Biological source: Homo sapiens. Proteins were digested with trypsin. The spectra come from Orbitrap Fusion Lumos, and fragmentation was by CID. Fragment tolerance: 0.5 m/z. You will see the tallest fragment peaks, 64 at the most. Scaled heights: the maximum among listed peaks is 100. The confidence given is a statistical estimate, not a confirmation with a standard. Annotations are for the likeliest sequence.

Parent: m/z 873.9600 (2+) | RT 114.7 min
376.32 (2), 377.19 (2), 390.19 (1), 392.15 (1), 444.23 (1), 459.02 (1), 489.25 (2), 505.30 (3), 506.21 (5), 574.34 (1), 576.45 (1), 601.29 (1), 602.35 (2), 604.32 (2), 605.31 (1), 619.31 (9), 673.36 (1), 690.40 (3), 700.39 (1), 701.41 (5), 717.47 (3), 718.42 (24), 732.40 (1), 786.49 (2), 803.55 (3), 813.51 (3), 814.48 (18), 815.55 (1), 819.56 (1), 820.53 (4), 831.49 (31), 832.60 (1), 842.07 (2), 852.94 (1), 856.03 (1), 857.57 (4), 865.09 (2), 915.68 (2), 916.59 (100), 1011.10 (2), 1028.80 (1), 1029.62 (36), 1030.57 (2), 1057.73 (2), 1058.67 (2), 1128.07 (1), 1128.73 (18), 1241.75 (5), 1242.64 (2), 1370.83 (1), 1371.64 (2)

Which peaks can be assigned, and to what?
{"376.32": "y1", "505.30": "y2", "690.40": "y4", "916.59": "y6", "1029.62": "y7", "1128.73": "y8", "1241.75": "y9", "506.21": "b4", "619.31": "b5", "718.42": "b6", "831.49": "b7", "1371.64": "b12", "602.35": "b5-NH3", "701.41": "b6-NH3", "813.51": "b7-H2O", "814.48": "b7-NH3", "803.55": "a7", "815.55": "b7-NH3 iso1", "832.60": "b7 iso1", "1030.57": "y7 iso1"}

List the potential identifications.
- NDFEIVLPENAEK[TMT6plex] | near certain, 99%

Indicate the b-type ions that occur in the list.
b4, b5, b6, b7 and b12.

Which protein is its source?
Cell division cycle 5-like protein (CDC5L, Q99459), residues 488 to 500.

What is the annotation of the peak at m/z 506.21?
Peak at m/z 506.21, assigned b4: the first 4 residues (NDFE), charge 1+.

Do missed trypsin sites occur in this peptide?
No, none.